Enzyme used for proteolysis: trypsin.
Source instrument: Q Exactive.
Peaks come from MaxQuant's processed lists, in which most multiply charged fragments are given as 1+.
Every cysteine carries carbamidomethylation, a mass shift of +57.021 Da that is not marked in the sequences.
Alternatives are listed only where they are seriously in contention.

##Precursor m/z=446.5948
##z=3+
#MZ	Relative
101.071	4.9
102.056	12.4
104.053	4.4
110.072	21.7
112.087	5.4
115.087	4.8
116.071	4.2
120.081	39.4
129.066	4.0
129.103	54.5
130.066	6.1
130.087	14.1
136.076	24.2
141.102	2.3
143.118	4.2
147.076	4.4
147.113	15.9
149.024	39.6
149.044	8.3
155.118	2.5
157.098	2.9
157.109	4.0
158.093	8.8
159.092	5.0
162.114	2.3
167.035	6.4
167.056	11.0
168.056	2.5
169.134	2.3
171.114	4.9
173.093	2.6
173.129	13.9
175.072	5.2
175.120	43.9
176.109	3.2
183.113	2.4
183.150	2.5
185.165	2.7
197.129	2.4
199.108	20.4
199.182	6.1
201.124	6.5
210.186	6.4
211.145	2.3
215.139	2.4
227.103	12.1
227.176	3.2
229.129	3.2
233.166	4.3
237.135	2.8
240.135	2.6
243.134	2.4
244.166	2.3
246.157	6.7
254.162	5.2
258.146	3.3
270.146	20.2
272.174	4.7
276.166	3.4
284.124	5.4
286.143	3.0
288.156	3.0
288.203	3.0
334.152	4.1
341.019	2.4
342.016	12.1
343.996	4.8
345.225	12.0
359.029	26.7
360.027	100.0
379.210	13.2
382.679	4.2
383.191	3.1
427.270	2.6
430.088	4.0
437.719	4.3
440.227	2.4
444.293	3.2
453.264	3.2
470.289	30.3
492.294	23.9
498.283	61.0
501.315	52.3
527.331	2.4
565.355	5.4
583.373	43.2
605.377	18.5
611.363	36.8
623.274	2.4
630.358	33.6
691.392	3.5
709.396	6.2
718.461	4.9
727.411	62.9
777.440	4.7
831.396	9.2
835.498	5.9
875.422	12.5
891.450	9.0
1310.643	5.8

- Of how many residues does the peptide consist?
  The peptide is 12 residues long.

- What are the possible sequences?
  {"RPPFIPEGVVAR": "near certain"}

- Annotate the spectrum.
  102.056	Imm-E
112.087	Imm-R-17
120.081	Imm-F
157.109	y1-18
158.093	y1-17
175.120	y1
176.109	b3(2+)
229.129	y2-17
237.135	b2-17
246.157	y2
254.162	b2
284.124	internal PEG
286.143	internal EGV
345.225	y3
383.191	internal PEGV
427.270	y4-17
444.293	y4
470.289	a4
498.283	b4
501.315	y5
583.373	a5
611.363	b5
630.358	y6
691.392	b6-17
709.396	y7-18
727.411	y7

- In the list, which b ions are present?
  b2, b3, b4 and b5.

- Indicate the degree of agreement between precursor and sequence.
  From the calculated m/z, 446.5945, an error of +0.8 ppm follows.

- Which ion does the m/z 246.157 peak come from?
  m/z 246.157 = y2; the last 2 residues (AR), charge 1+.